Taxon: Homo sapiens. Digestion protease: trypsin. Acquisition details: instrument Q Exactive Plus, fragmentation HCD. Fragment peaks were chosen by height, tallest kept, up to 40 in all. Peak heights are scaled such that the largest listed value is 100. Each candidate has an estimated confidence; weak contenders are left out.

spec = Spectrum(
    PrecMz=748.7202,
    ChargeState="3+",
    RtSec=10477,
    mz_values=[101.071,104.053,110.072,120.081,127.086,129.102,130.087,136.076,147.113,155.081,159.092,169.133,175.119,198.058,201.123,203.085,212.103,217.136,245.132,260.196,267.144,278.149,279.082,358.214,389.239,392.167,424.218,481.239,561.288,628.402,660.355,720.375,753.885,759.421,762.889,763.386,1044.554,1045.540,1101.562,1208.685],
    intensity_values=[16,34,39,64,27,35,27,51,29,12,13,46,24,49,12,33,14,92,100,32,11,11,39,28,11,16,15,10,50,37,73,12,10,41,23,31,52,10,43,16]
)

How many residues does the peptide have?
22 residues in total.

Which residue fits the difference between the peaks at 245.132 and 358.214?
The spacing of 113.082 matches leucine or isoleucine (L/I), whose residue mass is 113.084.

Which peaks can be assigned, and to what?
101.071 -> immonium Q, 104.053 -> immonium M, 120.081 -> immonium F, 127.086 -> int(GP-CO), 129.102 -> y1-H2O, 130.087 -> y1-NH3, 147.113 -> y1, 155.081 -> int(GP), 212.103 -> int(GGP), 217.136 -> a2, 245.132 -> b2, 260.196 -> y2, 358.214 -> b3, 389.239 -> y3, 424.218 -> int(PPTQ), 481.239 -> int(PPTQG), 561.288 -> y5, 660.355 -> y6, 720.375 -> b7, 753.885 -> y15-H2O²⁺, 759.421 -> y7, 762.889 -> y15²⁺, 763.386 -> y15²⁺+i, 1101.562 -> y11

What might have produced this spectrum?
- IMLFTGGPPTQGPGMVVGDELK (very high)

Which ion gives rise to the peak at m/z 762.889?
m/z 762.889 corresponds to y15²⁺, i.e. the last 15 residues (PPTQGPGMVVGDELK), charge 2+.

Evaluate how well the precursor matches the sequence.
Computed m/z 748.7183, giving +2.6 ppm error.

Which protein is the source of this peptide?
Protein transport protein Sec23B (SEC23B, Q15437), residues 288 to 309.